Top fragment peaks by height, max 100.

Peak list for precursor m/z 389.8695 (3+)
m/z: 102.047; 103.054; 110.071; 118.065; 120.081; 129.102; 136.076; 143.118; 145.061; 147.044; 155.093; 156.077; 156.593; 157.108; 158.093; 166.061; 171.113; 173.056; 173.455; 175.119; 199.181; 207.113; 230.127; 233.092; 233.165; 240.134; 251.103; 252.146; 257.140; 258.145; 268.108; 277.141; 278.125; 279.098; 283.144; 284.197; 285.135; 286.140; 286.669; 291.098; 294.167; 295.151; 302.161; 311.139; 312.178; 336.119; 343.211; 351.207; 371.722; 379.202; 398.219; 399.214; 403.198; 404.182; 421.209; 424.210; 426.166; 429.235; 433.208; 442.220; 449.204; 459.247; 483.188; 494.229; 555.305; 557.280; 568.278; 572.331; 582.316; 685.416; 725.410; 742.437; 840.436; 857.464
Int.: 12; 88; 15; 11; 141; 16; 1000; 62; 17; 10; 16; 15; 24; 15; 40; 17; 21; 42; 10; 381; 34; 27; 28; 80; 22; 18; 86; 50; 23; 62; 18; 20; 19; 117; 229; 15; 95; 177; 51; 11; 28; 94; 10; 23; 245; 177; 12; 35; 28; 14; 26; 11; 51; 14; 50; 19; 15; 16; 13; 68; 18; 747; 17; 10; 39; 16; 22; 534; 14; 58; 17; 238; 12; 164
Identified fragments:
- 175.119: y1
- 312.178: y2
- 156.593: y2²⁺
- 459.247: y3
- 230.127: y3²⁺
- 572.331: y4
- 286.669: y4²⁺
- 685.416: y5
- 343.211: y5²⁺
- 742.437: y6
- 371.722: y6²⁺
- 857.464: y7
- 429.235: y7²⁺
- 311.139: b2
- 426.166: b3
- 483.188: b4
- 157.108: y1-H2O
- 158.093: y1-NH3
- 294.167: y2-H2O
- 295.151: y2-NH3
- 442.220: y3-NH3
- 555.305: y4-NH3
- 725.410: y6-NH3
- 840.436: y7-NH3
- 283.144: a2
- 143.118: GL-CO internal
- 145.061: DG-CO internal
- 171.113: GL internal
- 173.056: DG internal
- 251.103: YD-CO internal
- 257.140: FH-CO internal
- 279.098: YD internal
- 284.197: GLI internal
- 285.135: FH internal
- 286.140: DGL internal
- 336.119: YDG internal
- 398.219: IFH internal
- 449.204: YDGL internal
- 110.071: H immonium
- 120.081: F immonium
- 136.076: Y immonium
ID: FYDGLIFHR
ID confidence: confident
Next best: nothing close
Precursor mass error: -0.5 ppm
Matched intensity: 86%
Source protein: Peptidyl-prolyl cis-trans isomerase (ppiA, A0AA86AKK2)
Position in protein: 53-61
Protein's organism: Sulfurospirillum multivorans
Measured neutral mass: 1166.587 Da

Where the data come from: Species in the dataset: Sulfurospirillum multivorans and Sulfurospirillum cavolei NBRC 109482. Recorded for this sample: material: cells; extract: crude extract, short SDS gel cleanup. The sample was digested using trypsin. The instrument in this experiment was Orbitrap Fusion; ions were fragmented by HCD.